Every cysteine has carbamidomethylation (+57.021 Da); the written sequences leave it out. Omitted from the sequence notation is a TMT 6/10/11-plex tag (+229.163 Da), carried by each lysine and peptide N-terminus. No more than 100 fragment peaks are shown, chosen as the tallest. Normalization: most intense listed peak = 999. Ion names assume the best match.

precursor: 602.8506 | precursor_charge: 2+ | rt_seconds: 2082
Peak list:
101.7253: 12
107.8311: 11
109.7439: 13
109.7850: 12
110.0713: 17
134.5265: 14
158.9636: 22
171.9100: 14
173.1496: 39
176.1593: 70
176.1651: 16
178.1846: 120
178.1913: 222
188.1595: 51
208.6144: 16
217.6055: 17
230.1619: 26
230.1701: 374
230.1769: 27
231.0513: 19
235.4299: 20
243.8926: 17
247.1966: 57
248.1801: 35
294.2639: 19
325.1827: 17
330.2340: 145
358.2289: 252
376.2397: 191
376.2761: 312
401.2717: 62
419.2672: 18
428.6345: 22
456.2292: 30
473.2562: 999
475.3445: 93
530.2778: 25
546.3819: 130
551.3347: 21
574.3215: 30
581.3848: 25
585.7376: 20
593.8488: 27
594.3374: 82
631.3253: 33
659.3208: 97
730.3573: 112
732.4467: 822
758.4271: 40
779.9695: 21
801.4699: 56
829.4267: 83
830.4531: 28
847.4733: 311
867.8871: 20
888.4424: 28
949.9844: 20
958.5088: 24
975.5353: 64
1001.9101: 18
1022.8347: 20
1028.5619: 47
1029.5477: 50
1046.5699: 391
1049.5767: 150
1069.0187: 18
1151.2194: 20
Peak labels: 376.2761 is y1 +K, 475.3445 is y2 +V, 546.3819 is y3 +A, 732.4467 is y5 +DA, 473.2562 is b2 +EN, 659.3208 is b4 +DA, 730.3573 is b5 +A, 829.4267 is b6 +V, 456.2292 is b2-NH3, 631.3253 is a4, 593.8488 is p-H2O++, 594.3374 is p-NH3++, 230.1701 is intact tag
Interpretation: ENDAAVK, low, 60%

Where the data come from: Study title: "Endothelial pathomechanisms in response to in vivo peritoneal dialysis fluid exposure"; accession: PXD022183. Species: Homo sapiens. Enzymatic digestion was performed using trypsin. Recorded with HCD fragmentation (instrument: Q Exactive).